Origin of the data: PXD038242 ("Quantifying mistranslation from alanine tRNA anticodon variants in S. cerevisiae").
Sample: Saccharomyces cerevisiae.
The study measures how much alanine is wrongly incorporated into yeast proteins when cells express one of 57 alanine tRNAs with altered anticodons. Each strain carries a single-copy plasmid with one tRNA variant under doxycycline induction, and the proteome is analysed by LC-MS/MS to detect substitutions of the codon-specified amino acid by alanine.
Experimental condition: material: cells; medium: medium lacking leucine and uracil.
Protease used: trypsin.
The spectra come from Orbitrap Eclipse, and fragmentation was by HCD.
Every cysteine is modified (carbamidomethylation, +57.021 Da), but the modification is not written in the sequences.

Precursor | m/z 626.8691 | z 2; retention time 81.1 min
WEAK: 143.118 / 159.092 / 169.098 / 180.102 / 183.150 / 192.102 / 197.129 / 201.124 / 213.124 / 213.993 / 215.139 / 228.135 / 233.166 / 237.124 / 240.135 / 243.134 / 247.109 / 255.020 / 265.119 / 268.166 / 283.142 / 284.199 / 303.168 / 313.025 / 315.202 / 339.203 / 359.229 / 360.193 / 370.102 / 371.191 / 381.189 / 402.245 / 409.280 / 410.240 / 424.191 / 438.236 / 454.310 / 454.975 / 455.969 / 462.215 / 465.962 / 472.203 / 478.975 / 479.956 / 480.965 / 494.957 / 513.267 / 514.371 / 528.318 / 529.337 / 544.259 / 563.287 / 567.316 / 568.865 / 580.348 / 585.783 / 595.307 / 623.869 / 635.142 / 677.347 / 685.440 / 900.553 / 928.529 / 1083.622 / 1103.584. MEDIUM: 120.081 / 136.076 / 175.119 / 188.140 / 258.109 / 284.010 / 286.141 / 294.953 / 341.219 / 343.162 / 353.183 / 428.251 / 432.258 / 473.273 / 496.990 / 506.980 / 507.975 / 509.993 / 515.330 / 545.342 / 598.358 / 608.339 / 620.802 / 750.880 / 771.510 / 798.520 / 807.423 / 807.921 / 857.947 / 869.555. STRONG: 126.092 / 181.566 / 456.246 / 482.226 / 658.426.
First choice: (pyro)-QLQELIISK(ac)R (prob. 99%)
Modifications: cyclisation to pyroglutamate on the N-terminus and acetylation on K9; Molecular formula: C56H97N15O17; Theoretical neutral mass: 1251.7187 Da; Matched intensity: 26%; Bonds covered: 6 of 9; Source protein: ARF guanine-nucleotide exchange factor 1 (GEA1, P47102); Location: 1394-1403; Species: Saccharomyces cerevisiae; Measured neutral mass: 1251.724 Da; Residues whose order the peaks leave open: Q1-Q3, S8-K9
Labelled peaks: immonium K(ac)-17 at 126.092 | b_4 at 482.226 | y_5 at 658.426 | y_4 at 545.342 | b_3 at 353.183 | y_3 at 432.258 | y_1 at 175.119 | y_6 at 771.510 | y_7 at 900.553 | immonium K(ac) at 143.118 | b_5 at 595.307 | a_5 at 567.316 | a_2 at 197.129 | y_4-17 at 528.318